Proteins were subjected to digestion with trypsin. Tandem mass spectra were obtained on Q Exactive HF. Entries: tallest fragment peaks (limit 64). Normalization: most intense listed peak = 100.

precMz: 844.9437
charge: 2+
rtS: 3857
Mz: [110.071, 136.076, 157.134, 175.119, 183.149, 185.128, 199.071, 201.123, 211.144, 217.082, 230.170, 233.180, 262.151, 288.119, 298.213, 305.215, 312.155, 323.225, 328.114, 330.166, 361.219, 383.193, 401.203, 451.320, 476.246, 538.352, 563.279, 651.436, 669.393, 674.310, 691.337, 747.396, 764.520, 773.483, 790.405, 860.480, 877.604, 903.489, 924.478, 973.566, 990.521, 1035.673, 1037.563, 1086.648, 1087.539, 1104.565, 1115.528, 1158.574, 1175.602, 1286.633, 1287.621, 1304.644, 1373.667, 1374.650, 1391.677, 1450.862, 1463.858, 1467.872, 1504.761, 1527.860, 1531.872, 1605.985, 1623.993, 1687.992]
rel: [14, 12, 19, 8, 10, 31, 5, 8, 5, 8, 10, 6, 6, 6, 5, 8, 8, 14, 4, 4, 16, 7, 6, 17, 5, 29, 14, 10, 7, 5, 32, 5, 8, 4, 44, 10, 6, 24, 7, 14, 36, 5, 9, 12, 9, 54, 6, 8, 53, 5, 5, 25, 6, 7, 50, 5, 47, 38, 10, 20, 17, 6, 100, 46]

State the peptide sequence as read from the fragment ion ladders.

In neutral form, the 2+ precursor at m/z 844.9437 has a mass of 1687.873 Da.

In the y series, reading runs from the C-terminus and begins at water plus a proton (19.018):
y1 175.119: +156.101 = R
y2 262.151: +87.032 = S
y3 361.219: +99.068 = V
y4 476.246: +115.027 = D
y5 563.279: +87.033 = S
y6 691.337: +128.058 = Q
y7 790.405: +99.068 = V
y8 903.489: +113.084 = L/I
y9 990.521: +87.032 = S
y10 1104.565: +114.044 = N
y11 1175.602: +71.037 = A
y12 1304.644: +129.042 = E
y13 1391.677: +87.033 = S
y14 1504.761: +113.084 = L/I
Gap from the last y ion to MH+: 184.12 = maybe A + L/I; order not shown

b ladder as read from the N-terminus, with a proton (1.007) as the base:
b2 185.128: +184.121 = maybe A + L/I; order not shown
b3 298.213: +113.085 = L/I

That gives [184.121 Da]LSEANSLVQSDVSR; these steps do not settle the rest. Read L as L or I.

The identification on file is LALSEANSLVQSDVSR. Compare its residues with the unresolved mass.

184.121 = LA (calculated 184.121)
Calculated mass 1687.874 Da; observed 1687.873 Da.

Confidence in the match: near certain, 99%
Peak annotations:
175.119: y1
262.151: y2
361.219: y3
476.246: y4
563.279: y5
691.337: y6
790.405: y7
903.489: y8
990.521: y9
1104.565: y10
1175.602: y11
1304.644: y12
1391.677: y13
1504.761: y14
185.128: b2
298.213: b3
674.310: y6-NH3
1087.539: y10-NH3
1158.574: y11-NH3
1286.633: y12-H2O
1287.621: y12-NH3
1373.667: y13-H2O
1374.650: y13-NH3
157.134: a2
199.071: SE-H2O internal
201.123: LS internal
217.082: SE internal
288.119: SEA internal
312.155: LSE-H2O internal
330.166: LSE internal
401.203: ALSE internal